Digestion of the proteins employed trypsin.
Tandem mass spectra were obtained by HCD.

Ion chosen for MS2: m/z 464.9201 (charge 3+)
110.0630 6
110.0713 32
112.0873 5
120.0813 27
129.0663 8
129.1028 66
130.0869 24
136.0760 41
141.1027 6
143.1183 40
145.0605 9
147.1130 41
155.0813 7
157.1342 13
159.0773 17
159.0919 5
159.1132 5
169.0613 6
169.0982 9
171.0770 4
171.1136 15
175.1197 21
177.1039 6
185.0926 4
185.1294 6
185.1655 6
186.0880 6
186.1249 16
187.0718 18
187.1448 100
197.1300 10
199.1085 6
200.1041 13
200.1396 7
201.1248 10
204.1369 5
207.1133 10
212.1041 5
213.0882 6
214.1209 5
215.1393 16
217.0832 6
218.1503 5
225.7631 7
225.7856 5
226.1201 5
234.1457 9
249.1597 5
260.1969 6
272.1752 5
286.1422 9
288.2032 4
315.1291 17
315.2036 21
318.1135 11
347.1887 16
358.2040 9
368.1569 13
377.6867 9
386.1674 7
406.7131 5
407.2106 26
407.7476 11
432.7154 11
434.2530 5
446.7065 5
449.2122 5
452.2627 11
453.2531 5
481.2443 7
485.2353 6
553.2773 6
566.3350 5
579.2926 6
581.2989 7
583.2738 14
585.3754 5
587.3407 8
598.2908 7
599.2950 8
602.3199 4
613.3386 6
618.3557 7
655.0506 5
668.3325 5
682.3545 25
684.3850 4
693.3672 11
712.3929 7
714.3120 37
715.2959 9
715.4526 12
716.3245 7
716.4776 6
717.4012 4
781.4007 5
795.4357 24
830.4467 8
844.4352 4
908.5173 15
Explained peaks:
147.1130 → y1
218.1503 → y2
315.2036 → y3
452.2627 → y4
581.2989 → y5
682.3545 → y6
795.4357 → y7
908.5173 → y8
171.1136 → b2
286.1422 → b3
485.2353 → b5
129.1028 → y1-18
130.0869 → y1-17
200.1396 → y2-18
201.1248 → y2-17
434.2530 → y4-18
143.1183 → a2
315.1291 → internal-DAQ
368.1569 → internal-TEH
386.1674 → internal-ADAQ
481.2443 → internal-ITEH
110.0713 → Imm-H
Likeliest peptide: VADAQIITEHPAK
Est. probability: 0.99
PTMs: none
Molecular formula: C61H101N17O20
Theoretical neutral mass: 1391.7409 Da
Intensity explained: 34%
Observed mass: 1391.738 Da